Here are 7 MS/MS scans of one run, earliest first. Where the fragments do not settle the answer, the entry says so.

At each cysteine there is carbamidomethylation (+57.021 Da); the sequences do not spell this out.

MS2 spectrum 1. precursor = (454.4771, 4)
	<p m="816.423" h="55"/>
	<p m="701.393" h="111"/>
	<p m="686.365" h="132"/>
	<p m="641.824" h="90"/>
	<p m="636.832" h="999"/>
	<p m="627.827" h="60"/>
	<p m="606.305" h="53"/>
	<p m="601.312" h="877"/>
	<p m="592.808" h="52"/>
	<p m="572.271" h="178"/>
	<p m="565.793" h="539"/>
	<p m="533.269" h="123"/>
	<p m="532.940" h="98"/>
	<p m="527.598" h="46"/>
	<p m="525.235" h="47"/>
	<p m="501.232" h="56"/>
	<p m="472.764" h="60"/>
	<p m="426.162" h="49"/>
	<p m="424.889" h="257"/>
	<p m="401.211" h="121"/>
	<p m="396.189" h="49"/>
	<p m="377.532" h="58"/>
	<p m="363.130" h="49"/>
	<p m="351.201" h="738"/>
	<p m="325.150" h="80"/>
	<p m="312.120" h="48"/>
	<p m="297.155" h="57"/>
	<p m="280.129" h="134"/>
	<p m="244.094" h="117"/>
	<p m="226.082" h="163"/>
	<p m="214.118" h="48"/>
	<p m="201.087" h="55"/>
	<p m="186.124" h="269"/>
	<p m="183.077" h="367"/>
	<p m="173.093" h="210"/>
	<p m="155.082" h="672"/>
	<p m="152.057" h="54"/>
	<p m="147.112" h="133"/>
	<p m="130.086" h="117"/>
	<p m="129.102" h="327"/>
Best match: EAENVAAGEKN[Deamidated]ERPTAK (0.90)
Modified residues: deamidation on N11
Precursor error: -0.7 ppm
Bonds covered: 9 of 16
Measured neutral mass: 1813.879 Da
Assignments: 636.832 = y12²⁺, 601.312 = y11²⁺, 351.201 = y6²⁺, 565.793 = y10²⁺, 183.077 = b2-H2O, 129.102 = y1-H2O, 186.124 = int NV-CO, 424.889 = y12³⁺, 173.093 = a2, 226.082 = int EN-H2O, 147.112 = y1, 686.365 = y13²⁺, 401.211 = y11³⁺, 130.086 = y1-NH3, 244.094 = int EN, 701.393 = y6, 627.827 = y12-H2O²⁺, 472.764 = y8²⁺, 377.532 = y10³⁺, 816.423 = y7, 201.087 = b2, 426.162 = b4-H2O, 214.118 = int NV, 312.120 = b3-H2O, 525.235 = b5-H2O

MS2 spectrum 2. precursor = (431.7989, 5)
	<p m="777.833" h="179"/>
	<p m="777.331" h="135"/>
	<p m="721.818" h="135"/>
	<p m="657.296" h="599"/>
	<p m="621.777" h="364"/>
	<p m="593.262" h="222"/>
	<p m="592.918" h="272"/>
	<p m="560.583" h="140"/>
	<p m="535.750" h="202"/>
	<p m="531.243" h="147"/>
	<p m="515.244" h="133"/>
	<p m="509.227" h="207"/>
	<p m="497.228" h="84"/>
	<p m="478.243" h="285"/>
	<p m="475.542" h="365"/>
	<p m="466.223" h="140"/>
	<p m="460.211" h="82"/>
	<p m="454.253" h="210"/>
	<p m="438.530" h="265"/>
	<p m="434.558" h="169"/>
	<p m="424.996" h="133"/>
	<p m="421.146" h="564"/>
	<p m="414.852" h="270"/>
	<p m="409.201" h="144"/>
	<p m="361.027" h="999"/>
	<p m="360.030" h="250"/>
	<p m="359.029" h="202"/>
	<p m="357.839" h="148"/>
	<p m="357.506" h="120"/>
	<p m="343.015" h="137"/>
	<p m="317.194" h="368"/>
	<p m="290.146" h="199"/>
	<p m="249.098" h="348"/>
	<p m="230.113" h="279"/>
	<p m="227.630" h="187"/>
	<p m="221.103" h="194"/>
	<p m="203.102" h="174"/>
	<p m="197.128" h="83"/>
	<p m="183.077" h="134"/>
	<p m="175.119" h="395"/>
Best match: TQLDGPTEAGDDHDREKN[Deamidated]R (0.95)
Modified residues: deamidation on N18
Precursor error: +0.3 ppm
Bonds covered: 10 of 18
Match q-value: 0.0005
Measured neutral mass: 2153.958 Da
Assignments: 657.296 = y11²⁺, 175.119 = y1, 621.777 = y10²⁺, 478.243 = y7²⁺, 230.113 = b2, 414.852 = y10³⁺, 438.530 = y11³⁺, 593.262 = y9²⁺, 535.750 = y8²⁺, 290.146 = y2, 357.839 = y8³⁺+i, 409.201 = int HDR, 721.818 = y12²⁺, 515.244 = b5, 357.506 = y8³⁺, 497.228 = b5-H2O

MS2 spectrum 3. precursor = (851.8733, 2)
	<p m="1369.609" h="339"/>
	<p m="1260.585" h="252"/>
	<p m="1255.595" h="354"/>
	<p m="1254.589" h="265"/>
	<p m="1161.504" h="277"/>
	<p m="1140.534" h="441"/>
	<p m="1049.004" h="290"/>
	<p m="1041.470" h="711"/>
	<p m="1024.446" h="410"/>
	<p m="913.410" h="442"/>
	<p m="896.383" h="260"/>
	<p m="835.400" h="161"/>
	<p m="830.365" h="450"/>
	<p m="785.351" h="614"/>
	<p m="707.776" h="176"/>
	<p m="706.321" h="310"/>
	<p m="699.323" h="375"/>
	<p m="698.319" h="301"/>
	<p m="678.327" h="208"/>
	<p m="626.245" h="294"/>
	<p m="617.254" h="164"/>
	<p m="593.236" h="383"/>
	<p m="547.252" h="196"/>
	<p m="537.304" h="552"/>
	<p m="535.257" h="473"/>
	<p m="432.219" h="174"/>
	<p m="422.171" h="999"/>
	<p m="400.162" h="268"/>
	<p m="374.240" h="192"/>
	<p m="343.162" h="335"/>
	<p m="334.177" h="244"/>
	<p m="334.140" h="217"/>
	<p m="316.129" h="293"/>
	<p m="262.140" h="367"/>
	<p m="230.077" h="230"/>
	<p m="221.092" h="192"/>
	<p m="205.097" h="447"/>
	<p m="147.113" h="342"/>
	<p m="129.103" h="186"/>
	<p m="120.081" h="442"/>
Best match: FGEN[Deamidated]NVQQSYICDK (0.65) or FGENN[Deamidated]VQQSYICDK (0.35)
The peaks do not settle the modification site.
Measured neutral mass: 1701.732 Da
Assignments, taking the likeliest candidate: 422.171 = y3, 1041.470 = y8, 785.351 = y6, 535.257 = y4, 205.097 = b2, 120.081 = imm F, 913.410 = y7, 1140.534 = y9, 1024.446 = y8-NH3, 262.140 = y2, 1255.595 = y10+i, 147.113 = y1, 1369.609 = y11, 698.319 = y5, 316.129 = b3-H2O, 1254.589 = y10, 896.383 = y7-NH3, 230.077 = int N[Deamidated]N, 334.140 = b3, 129.103 = y1-H2O

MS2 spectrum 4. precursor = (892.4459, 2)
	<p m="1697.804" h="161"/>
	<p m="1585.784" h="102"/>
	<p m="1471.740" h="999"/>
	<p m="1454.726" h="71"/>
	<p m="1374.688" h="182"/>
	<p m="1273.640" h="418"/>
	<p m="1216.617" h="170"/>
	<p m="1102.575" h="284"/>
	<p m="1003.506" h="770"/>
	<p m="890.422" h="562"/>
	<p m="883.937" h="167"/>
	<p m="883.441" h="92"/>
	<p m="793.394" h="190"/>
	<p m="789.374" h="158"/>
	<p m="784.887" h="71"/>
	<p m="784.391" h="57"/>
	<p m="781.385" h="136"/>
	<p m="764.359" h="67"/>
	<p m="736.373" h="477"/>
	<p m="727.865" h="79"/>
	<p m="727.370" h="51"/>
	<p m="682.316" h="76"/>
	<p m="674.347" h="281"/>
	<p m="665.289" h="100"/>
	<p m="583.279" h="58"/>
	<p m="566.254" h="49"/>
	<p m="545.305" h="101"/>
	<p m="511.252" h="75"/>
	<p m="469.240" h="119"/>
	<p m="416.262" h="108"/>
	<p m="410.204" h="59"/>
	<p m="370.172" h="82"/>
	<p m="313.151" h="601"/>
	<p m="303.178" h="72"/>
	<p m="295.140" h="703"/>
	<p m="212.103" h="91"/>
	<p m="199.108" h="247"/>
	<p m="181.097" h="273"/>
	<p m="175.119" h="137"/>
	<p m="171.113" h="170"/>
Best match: PTNPTGNVITDEELQR (0.99)
Modified residues: none
Precursor error: +1.4 ppm
Bonds covered: 14 of 15
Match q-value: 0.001
Measured neutral mass: 1782.877 Da
Assignments: 1471.740 = y13, 1003.506 = y8, 295.140 = b3-H2O, 313.151 = b3, 890.422 = y7, 736.373 = y13²⁺, 1273.640 = y11, 1102.575 = y9, 674.347 = y5, 181.097 = b2-H2O, 199.108 = b2, 793.394 = y14²⁺, 1374.688 = y12, 1216.617 = y10, 171.113 = a2, 883.937 = parent-NH3²⁺, 789.374 = y6, 175.119 = y1, 781.385 = b8, 469.240 = int PTGNV, 416.262 = y3, 1585.784 = y14, 545.305 = y4, 665.289 = b7-NH3, 883.441 = parent-H2O²⁺, 212.103 = int NP, 370.172 = int NPTG, 727.865 = y13-NH3²⁺, 682.316 = b7, 511.252 = b5, 303.178 = y2, 784.887 = y14-NH3²⁺, 1454.726 = y13-NH3, 764.359 = b8-NH3, 410.204 = b4, 784.391 = y14-H2O²⁺, 727.370 = y13-H2O²⁺

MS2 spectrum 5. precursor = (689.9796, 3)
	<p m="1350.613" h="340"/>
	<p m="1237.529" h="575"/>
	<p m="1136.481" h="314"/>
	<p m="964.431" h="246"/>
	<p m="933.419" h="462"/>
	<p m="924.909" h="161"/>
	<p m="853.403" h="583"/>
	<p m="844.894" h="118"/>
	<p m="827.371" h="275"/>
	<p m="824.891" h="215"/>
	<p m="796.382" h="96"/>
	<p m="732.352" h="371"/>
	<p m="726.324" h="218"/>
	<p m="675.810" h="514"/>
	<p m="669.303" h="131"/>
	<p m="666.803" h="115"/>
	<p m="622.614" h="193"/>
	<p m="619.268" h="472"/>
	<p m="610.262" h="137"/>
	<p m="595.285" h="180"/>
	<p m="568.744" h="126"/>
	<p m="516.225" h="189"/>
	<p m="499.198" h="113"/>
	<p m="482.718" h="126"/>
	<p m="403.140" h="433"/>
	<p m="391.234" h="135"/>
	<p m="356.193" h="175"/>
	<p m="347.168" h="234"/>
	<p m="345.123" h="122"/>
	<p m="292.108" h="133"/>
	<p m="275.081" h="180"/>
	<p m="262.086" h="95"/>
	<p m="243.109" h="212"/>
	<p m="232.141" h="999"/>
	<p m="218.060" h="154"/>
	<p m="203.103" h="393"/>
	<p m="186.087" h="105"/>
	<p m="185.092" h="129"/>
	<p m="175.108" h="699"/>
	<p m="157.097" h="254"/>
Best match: TTCGGQIITGDHTMTFN[Deamidated]GR (0.99)
Modified residues: deamidation on N17
Precursor error: +1.0 ppm
Bonds covered: 14 of 18
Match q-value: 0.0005
Measured neutral mass: 2066.917 Da
Assignments: 232.141 = y2, 175.108 = a2, 853.403 = y16²⁺, 1237.529 = y11, 675.810 = y12²⁺, 619.268 = y11²⁺, 933.419 = y17²⁺, 403.140 = int CGGQ, 203.103 = b2, 732.352 = y13²⁺, 1350.613 = y12, 1136.481 = y10, 827.371 = y7, 964.431 = y8, 347.168 = y3, 726.324 = y6, 824.891 = y15²⁺, 243.109 = int GGQ, 622.614 = y17³⁺, 595.285 = y5, 275.081 = int CGG, 356.193 = int GGQI, 924.909 = y17-NH3²⁺, 218.060 = int CG, 610.262 = y11-H2O²⁺, 185.092 = b2-H2O, 568.744 = y10²⁺, 482.718 = y8²⁺, 345.123 = b3-H2O, 844.894 = y16-NH3²⁺, 666.803 = y12-H2O²⁺, 186.087 = int GQ, 796.382 = y14²⁺, 262.086 = int TC

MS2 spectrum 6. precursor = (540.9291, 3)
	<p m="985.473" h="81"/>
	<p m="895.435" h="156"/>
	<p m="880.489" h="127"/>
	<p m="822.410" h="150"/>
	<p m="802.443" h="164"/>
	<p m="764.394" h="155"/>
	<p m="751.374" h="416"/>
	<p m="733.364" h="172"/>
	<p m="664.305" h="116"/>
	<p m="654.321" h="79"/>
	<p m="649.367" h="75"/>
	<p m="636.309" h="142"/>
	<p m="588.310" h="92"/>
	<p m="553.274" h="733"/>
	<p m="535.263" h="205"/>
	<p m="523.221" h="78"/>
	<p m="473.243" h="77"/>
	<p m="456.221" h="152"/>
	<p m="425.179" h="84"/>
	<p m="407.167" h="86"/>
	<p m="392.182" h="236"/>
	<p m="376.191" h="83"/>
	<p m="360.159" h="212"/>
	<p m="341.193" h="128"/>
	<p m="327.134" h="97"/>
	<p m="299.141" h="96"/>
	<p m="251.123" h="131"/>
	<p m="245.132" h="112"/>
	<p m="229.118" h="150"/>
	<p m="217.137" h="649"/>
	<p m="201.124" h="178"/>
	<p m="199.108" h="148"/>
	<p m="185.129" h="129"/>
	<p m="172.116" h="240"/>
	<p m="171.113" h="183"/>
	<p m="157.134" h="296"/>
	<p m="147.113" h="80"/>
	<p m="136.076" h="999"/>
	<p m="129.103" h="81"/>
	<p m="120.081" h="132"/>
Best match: MIDLYYAPTPN[Deamidated]GHK (0.99)
Modified residues: deamidation on N11
Precursor error: +0.1 ppm
Bonds covered: 11 of 13
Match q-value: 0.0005
Measured neutral mass: 1619.765 Da
Assignments: 136.076 = imm Y, 553.274 = y5, 217.137 = a2, 751.374 = y7, 392.182 = int DLY, 360.159 = b3, 171.113 = int PT-CO, 201.124 = int ID-CO, 733.364 = y7-H2O, 456.221 = y4, 822.410 = y8, 229.118 = int ID, 199.108 = int PT, 636.309 = b5, 341.193 = y3, 245.132 = b2, 327.134 = int YY, 299.141 = int YY-CO, 407.167 = int PN[Deamidated]GH, 376.191 = y7²⁺, 985.473 = y9, 129.103 = y1-H2O, 147.113 = y1, 654.321 = y6, 473.243 = b4

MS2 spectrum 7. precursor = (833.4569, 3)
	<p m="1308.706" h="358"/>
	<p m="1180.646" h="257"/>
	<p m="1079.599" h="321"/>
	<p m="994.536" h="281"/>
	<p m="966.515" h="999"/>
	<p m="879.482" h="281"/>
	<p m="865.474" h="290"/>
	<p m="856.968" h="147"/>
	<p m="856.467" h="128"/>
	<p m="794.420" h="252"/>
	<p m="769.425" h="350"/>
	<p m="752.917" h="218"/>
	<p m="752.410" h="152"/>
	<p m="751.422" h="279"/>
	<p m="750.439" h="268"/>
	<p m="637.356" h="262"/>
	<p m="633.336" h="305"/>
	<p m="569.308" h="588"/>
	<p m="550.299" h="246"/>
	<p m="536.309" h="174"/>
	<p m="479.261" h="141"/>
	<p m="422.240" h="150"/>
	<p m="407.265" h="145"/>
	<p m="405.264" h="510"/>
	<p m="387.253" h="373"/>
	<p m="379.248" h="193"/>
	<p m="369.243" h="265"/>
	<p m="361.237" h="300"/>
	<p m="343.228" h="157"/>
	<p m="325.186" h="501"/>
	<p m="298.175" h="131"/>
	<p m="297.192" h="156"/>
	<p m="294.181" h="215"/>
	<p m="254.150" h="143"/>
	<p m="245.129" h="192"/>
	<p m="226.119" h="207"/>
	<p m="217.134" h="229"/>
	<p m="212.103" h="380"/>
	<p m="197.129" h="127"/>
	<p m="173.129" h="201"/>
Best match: SLPFPNIPGAPVGATLSEITELFK (0.99)
Modified residues: none
Precursor error: +0.8 ppm
Bonds covered: 13 of 23
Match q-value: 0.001
Measured neutral mass: 2497.349 Da
Assignments: 966.515 = y8, 569.308 = int PFPNI, 325.186 = int PNI, 212.103 = int PN, 1308.706 = y12, 769.425 = b7, 1079.599 = y9, 865.474 = y17²⁺, 879.482 = y7, 994.536 = b10, 750.439 = y6, 637.356 = y5, 1180.646 = y10, 550.299 = int PNIPGA, 217.134 = int PF-CO, 752.917 = y14²⁺, 294.181 = y2, 226.119 = int PGA, 173.129 = a2, 245.129 = int PF, 536.309 = y4, 422.240 = int PNIP, 856.968 = y17-H2O²⁺+i, 407.265 = y3, 254.150 = int PVG, 479.261 = int PNIPG, 298.175 = b3, 856.467 = y17-H2O²⁺, 197.129 = int PV

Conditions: Biological source: Photorhabdus laumondii. The proteins had been digested by trypsin. The data come from Q Exactive.